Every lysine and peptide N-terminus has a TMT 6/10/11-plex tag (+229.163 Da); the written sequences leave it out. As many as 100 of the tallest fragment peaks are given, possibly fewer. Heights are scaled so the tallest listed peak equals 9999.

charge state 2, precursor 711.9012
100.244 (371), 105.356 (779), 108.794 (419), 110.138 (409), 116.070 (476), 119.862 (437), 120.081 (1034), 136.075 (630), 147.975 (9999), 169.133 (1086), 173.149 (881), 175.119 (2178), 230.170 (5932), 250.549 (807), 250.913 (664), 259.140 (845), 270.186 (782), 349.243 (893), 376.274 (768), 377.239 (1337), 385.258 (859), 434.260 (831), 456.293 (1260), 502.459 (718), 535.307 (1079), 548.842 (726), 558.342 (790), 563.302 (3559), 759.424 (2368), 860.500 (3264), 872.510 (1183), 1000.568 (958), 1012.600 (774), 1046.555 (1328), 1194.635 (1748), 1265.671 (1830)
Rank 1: FGEPVLAGFTR [0.99]
Formula: C64[13C]4H104N15[15N]O17; Precursor error: +0.6 ppm; Matched intensity: 50%; Protein: Phosphoribosylformylglycinamidine synthase (PFAS, A0A8I3RP14); Protein positions: 396-406; Organism: Canis lupus; Measured neutral mass: 1421.788 Da
Marked peaks:
  230.170 tag ion
  563.302 b3
  860.500 y8
  759.424 b5
  175.119 y1
  377.239 b1
  1046.555 y10
  872.510 b6
  535.307 a3
  120.081 immonium F
  1000.568 b8
  349.243 a1
  259.140 y2-NH3
  434.260 b2

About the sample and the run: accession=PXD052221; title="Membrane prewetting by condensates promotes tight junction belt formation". Sample source (organism): Canis lupus familiaris. Recorded for this sample: strain: MDCK-II. Enzyme used for proteolysis: trypsin. Measurements were performed with Orbitrap Fusion Lumos as the instrument.